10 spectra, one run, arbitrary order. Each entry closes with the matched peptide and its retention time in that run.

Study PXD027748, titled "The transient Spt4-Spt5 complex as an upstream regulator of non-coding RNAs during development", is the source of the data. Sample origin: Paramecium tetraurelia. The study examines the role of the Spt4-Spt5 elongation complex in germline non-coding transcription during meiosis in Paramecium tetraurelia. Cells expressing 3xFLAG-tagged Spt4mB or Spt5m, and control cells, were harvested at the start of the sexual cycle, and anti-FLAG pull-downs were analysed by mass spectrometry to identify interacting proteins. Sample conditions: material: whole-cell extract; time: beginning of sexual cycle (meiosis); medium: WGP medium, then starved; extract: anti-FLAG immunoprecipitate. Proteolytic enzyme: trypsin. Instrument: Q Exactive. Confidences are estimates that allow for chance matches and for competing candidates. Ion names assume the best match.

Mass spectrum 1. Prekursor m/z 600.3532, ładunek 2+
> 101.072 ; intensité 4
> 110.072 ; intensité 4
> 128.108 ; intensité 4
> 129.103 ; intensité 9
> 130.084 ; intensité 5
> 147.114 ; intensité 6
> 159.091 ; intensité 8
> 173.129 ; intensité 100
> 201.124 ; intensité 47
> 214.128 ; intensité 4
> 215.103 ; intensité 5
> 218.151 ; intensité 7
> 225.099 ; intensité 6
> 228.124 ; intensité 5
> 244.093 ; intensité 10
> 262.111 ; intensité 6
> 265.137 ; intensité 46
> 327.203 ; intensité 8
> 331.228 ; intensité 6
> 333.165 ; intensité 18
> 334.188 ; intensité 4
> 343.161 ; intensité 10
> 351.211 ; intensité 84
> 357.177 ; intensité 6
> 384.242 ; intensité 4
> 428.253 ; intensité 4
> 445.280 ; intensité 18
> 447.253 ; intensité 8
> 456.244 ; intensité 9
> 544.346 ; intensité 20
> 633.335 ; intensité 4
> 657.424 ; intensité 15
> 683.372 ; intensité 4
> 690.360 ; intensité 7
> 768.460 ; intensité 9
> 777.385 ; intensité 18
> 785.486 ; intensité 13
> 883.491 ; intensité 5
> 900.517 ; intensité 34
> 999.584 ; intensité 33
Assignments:
  101.072 immonium Q
  129.103 y1-H2O
  130.084 y1-NH3
  147.114 y1
  173.129 a2
  201.124 b2
  215.103 internal VD
  218.151 y2
  244.093 internal DQ
  327.203 internal IVN
  331.228 y3
  343.161 internal VDQ
  357.177 internal DQI
  428.253 y4-NH3
  445.280 y4
  456.244 internal IVDQ
  544.346 y5
  657.424 y6
  768.460 y7-NH3
  785.486 y7
  883.491 y8-NH3
  900.517 y8
  999.584 y9
Hits:
- SIVDQIVNLAK 99%
tR = 112.1 min

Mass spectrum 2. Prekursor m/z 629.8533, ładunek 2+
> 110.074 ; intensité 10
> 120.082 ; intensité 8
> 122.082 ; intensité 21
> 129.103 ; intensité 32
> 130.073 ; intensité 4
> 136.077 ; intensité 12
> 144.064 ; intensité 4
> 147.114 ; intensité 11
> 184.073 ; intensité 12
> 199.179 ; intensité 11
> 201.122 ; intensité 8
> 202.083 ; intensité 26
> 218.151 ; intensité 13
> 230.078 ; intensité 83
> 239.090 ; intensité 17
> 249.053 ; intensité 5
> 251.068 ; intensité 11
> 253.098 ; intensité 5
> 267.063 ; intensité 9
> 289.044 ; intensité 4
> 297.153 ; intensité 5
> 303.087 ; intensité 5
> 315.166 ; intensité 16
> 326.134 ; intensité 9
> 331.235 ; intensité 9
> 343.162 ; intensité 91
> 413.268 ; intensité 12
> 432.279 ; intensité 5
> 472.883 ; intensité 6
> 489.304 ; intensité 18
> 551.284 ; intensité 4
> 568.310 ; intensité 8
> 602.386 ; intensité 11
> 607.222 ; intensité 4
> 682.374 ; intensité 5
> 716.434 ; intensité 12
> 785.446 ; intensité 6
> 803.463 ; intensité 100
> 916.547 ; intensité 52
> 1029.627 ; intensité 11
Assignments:
  129.103 y1-H2O
  147.114 y1
  201.122 y2-NH3
  202.083 a2
  218.151 y2
  230.078 b2
  315.166 a3
  326.134 b3-NH3
  331.235 y3
  343.162 b3
  432.279 y4
  489.304 y5
  602.386 y6
  716.434 y7
  785.446 y8-H2O
  803.463 y8
  916.547 y9
  1029.627 y10
Hits:
- NDLISNLGTIAK 99%
tR = 89.3 min

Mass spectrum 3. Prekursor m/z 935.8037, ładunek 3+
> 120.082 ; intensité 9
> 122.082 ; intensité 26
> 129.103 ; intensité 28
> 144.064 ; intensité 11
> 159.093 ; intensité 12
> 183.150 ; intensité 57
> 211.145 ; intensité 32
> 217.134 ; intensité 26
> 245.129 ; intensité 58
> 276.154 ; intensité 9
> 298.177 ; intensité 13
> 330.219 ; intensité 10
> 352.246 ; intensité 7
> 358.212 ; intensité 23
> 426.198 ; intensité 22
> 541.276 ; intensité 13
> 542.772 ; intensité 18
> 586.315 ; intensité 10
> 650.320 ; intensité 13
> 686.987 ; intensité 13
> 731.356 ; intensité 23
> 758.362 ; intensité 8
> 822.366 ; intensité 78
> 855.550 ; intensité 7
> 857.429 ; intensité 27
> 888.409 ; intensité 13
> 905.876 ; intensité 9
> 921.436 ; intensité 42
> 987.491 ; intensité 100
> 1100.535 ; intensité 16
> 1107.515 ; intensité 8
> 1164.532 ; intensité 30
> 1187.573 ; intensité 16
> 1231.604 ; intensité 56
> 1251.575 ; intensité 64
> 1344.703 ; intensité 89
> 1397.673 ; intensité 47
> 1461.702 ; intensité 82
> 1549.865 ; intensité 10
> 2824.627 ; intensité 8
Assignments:
  120.082 immonium F
  129.103 y1-H2O
  159.093 immonium W
  211.145 b2-NH3
  217.134 internal PF-CO
  245.129 internal PF
  276.154 y2
  298.177 internal PIS
  358.212 internal PFI
  426.198 internal PDNV
  541.276 internal PISGW
  542.772 b10++
  650.320 y5
  731.356 y13++
  822.366 y7
  888.409 b8
  921.436 y8
  987.491 b9
  1100.535 y10-CH4SO
  1107.515 y9
  1164.532 y10
  1187.573 y11-CH4SO
  1231.604 b11
  1251.575 y11
  1344.703 b12
  1461.702 y13
Hits:
- KVGYNPDNVPFIPISGWVGDNM(+15.99)LEK 99%
tR = 117.4 min

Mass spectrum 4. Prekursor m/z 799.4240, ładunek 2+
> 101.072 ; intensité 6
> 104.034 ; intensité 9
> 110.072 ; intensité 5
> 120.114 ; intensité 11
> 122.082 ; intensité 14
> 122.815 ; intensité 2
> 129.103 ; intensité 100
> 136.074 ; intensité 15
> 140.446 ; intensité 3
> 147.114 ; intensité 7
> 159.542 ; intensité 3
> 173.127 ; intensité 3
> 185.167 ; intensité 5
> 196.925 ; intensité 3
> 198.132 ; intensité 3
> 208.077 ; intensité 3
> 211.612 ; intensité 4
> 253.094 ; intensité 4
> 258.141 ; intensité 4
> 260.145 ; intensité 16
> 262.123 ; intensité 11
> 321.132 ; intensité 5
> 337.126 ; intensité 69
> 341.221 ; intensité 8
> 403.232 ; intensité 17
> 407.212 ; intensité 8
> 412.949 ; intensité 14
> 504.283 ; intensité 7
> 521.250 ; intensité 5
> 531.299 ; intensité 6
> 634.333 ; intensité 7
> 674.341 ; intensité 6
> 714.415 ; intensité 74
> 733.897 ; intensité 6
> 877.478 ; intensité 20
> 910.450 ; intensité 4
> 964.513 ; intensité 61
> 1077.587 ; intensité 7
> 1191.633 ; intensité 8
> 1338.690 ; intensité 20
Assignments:
  101.072 immonium Q
  129.103 y1-H2O
  136.074 immonium Y
  147.114 y1
  258.141 y2-NH3
  260.145 b2
  403.232 y4
  407.212 b3
  504.283 y5
  521.250 b4
  634.333 b5
  714.415 y7
  733.897 y13++
  877.478 y8
  964.513 y9
  1077.587 y10
  1191.633 y11
  1338.690 y12
Hits:
- MKFNISYPLTGAQK 99%
tR = 84.6 min

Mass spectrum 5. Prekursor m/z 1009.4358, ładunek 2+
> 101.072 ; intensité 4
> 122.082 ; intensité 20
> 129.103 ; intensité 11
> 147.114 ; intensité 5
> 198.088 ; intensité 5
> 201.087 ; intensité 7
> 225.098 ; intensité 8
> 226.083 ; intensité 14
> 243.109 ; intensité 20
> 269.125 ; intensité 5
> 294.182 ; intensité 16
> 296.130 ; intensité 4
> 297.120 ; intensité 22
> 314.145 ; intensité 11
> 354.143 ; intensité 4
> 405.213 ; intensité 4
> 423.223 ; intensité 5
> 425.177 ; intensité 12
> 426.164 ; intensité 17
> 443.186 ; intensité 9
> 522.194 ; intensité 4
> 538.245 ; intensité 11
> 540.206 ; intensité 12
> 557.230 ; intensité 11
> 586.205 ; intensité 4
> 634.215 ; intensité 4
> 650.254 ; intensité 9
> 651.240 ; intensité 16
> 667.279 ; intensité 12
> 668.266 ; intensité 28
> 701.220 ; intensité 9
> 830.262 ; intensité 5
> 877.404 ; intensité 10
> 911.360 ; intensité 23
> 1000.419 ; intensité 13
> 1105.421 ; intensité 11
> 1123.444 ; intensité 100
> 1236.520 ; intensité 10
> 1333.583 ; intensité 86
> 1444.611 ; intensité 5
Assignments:
  101.072 a1
  129.103 y1-H2O
  147.114 y1
  201.087 internal AE
  225.098 b2-H2O
  226.083 b2-NH3
  243.109 b2
  294.182 y2
  296.130 b3-H2O
  297.120 b3-NH3
  314.145 b3
  405.213 y3-H2O
  423.223 y3
  425.177 b4-H2O
  426.164 b4-NH3
  443.186 b4
  538.245 y4
  540.206 b5-NH3
  557.230 b5
  667.279 b6-H2O
  668.266 b6-NH3
  701.220 internal PDEEDD
  877.404 b8-H2O
  911.360 y7
  1000.419 precursor-H2O++
  1105.421 y9-H2O
  1123.444 y9
  1236.520 y10
  1333.583 y11
  1444.611 y12-NH3
Hits:
- QNAENQPLPDEEDDEFK 99%
tR = 60.1 min

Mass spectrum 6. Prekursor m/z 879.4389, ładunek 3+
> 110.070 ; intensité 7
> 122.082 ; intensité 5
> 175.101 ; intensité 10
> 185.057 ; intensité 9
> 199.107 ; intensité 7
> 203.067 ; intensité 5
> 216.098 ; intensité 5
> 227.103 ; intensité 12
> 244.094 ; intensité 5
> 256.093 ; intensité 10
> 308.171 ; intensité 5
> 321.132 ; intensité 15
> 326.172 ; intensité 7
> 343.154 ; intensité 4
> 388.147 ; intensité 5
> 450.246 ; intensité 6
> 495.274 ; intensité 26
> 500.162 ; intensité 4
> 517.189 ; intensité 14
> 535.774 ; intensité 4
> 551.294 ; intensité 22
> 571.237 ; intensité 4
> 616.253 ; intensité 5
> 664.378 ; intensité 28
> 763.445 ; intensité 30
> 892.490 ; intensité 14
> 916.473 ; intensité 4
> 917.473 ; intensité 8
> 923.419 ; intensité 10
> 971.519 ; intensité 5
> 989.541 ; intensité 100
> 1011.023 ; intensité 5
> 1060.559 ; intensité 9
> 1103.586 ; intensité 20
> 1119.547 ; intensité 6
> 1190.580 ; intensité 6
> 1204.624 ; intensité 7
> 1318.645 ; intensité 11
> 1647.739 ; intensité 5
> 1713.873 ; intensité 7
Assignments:
  110.070 immonium H
  185.057 b2-H2O
  199.107 internal PE-CO
  203.067 b2
  216.098 internal NT
  227.103 internal PE
  244.094 internal NE
  256.093 b3-H2O
  308.171 internal VAH
  326.172 internal PEV
  388.147 b4
  450.246 y3
  495.274 y8++
  500.162 b5-NH3
  517.189 b5
  551.294 y4
  616.253 b6
  664.378 y5
  763.445 y6
  892.490 y7
  917.473 y16-NH3++
  923.419 b9
  989.541 y8
  1011.023 y18++
  1060.559 y19++
  1103.586 y9
  1119.547 b11
  1190.580 b12
  1204.624 y10
  1318.645 b13
  1713.873 y15
Hits:
- DSANEVVAHPVAQNTNPEVITFQR 99%
tR = 75.0 min

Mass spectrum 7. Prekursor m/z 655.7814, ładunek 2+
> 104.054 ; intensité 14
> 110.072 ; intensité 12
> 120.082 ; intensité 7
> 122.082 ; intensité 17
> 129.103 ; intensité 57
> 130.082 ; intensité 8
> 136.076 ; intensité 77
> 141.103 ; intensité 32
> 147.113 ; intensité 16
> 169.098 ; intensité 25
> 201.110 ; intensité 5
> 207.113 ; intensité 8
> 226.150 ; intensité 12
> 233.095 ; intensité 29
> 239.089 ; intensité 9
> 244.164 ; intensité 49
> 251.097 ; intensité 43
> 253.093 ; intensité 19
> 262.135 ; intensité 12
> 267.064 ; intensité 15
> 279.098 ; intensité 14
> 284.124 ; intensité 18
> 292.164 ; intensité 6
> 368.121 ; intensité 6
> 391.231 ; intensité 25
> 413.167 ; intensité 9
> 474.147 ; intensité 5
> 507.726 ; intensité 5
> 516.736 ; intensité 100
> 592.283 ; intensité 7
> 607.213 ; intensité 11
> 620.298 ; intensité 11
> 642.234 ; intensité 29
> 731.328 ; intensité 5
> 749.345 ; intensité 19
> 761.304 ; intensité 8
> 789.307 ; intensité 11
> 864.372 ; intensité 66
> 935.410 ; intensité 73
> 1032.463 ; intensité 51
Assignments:
  120.082 immonium F
  129.103 y1-H2O
  136.076 immonium Y
  141.103 internal PA-CO
  147.113 y1
  169.098 internal PA
  244.164 y2
  279.098 b2
  284.124 internal DPA
  391.231 y3
  413.167 internal PADE
  474.147 internal DEND
  507.726 y9-H2O++
  516.736 y9++
  620.298 y5
  642.234 internal PADEND
  731.328 y6-H2O
  749.345 y6
  864.372 y7
  935.410 y8
  1032.463 y9
Hits:
- YDPADENDFPK 99%
tR = 54.5 min

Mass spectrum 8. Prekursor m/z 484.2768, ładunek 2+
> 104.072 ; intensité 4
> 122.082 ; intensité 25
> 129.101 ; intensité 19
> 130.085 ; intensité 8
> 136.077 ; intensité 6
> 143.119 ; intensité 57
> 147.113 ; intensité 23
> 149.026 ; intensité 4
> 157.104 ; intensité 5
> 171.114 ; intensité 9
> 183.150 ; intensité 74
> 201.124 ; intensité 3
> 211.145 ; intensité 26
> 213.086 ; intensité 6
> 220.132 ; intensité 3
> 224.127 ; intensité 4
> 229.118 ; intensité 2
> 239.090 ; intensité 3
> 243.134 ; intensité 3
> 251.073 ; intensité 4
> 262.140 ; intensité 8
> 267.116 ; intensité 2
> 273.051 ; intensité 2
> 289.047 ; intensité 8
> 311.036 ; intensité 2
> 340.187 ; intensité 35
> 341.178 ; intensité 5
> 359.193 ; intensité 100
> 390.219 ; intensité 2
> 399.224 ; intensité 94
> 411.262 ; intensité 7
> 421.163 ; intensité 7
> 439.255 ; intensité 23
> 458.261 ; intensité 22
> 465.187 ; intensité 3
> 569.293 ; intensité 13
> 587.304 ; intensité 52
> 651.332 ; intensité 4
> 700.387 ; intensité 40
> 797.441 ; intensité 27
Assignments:
  129.101 y1-H2O
  130.085 y1-NH3
  143.119 a2
  147.113 y1
  171.114 b2
  183.150 internal IP-CO
  201.124 internal EV-CO
  211.145 internal IP
  213.086 internal PD
  229.118 internal EV
  243.134 internal IE
  262.140 y2
  340.187 internal PIE
  341.178 y3-H2O
  359.193 y3
  390.219 y7-H2O++
  399.224 y7++
  439.255 internal PIEV
  458.261 y4
  569.293 y5-H2O
  587.304 y5
  651.332 internal PIEVPD
  700.387 y6
  797.441 y7
Hits:
- GIPIEVPDK 99%
tR = 64.9 min

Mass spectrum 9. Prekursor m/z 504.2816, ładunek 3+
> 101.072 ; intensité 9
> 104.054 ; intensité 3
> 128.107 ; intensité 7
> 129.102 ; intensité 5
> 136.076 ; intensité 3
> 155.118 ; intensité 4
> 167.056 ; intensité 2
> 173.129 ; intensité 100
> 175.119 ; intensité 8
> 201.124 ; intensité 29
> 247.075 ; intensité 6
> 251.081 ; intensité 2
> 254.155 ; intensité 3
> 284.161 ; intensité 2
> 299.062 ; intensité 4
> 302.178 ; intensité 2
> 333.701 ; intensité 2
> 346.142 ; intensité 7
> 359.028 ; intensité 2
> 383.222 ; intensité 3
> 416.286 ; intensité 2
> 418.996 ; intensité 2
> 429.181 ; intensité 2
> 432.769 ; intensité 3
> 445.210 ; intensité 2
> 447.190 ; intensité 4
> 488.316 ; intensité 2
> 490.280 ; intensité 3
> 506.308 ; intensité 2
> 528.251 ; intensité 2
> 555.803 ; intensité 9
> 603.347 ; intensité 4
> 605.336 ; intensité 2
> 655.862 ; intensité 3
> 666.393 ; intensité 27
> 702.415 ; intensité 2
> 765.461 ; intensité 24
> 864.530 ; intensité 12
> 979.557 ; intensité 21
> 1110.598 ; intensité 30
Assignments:
  104.054 immonium M
  136.076 immonium Y
  173.129 a2
  175.119 y1
  201.124 b2
  247.075 internal MD
  284.161 b3-H2O
  333.701 y5++
  346.142 internal VMD
  432.769 y7++
  445.210 internal VMDV
  447.190 internal TVMD
  490.280 y8++
  555.803 y9++
  605.336 y10++
  655.862 y11++
  666.393 y5
  765.461 y6
  864.530 y7
  979.557 y8
  1110.598 y9
Hits:
- TVTVMDVVYSLKR 99%
tR = 105.4 min

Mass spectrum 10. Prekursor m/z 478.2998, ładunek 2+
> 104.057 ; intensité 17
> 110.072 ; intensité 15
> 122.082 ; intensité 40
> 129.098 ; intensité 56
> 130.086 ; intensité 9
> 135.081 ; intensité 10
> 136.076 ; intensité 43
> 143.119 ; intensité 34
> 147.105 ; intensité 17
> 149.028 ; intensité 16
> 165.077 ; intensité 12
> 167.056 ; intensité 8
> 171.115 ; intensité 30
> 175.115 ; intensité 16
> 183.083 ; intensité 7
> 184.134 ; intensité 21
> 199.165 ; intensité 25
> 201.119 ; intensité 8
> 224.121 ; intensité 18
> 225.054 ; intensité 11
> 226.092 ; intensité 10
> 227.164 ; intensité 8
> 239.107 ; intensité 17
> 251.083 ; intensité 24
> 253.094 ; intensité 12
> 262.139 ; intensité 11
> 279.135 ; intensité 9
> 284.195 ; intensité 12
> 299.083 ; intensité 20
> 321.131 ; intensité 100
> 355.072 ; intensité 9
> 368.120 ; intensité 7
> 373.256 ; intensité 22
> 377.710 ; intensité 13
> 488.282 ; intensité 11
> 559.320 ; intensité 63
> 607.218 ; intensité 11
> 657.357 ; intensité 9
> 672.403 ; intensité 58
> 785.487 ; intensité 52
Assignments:
  143.119 a2
  171.115 b2
  284.195 b3
  373.256 y3
  488.282 y4
  559.320 y5
  672.403 y6
  785.487 y7
Hits:
- AVIIADVVR 99%
tR = 74.3 min